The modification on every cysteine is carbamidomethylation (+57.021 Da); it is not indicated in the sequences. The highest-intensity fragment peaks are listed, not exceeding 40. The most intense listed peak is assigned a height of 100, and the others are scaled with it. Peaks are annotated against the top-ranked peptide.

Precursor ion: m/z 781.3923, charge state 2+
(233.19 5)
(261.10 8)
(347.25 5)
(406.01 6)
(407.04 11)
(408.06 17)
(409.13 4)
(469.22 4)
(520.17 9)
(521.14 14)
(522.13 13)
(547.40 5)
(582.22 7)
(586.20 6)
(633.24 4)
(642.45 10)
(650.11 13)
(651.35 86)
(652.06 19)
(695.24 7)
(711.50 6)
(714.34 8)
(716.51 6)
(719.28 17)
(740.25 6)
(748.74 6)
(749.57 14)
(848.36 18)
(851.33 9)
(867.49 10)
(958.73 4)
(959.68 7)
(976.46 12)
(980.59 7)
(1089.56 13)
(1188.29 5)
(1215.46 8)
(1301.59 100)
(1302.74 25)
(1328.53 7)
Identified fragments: [(347.25, "y3+ +LSK"), (547.40, "y5+ +TV"), (719.28, "y7+ +GD"), (848.36, "y8+ +E"), (976.46, "y9+ +Q"), (1089.56, "y10+ +L"), (1301.59, "y12+ +PD"), (651.35, "y12++"), (261.10, "b2+ +M[+15.9949]L"), (586.20, "b5+ +PDL"), (714.34, "b6+ +Q"), (1215.46, "b11+"), (1328.53, "b12+ +L"), (642.45, "y12-H2O++"), (233.19, "a2+"), (1302.74, "y12+ 13C")]
Ranked matches:
1. M[+15.9949]LPDLQEGDTVLSK (99%)
Modified residues: oxidation on M1
Elemental formula: C66H112N16O25S
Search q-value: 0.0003
Order taken from the database: M1-L2, P3-D4, G8-D9, T10-V11, S13-K14

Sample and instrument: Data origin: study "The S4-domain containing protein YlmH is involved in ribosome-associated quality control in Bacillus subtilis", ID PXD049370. The material is from Bacillus subtilis subsp. subtilis str. 168. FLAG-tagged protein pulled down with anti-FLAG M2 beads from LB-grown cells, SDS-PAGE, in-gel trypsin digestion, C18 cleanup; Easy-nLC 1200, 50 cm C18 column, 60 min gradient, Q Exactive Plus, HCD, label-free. Recorded for this sample: strain: 168; material: cells; medium: LB; extract: anti-FLAG affinity pull-down, in-gel tryptic digest. The sample was digested using trypsin. The instrument in this experiment was Q Exactive Plus. The fragment scans are low resolution (about ±0.5 m/z).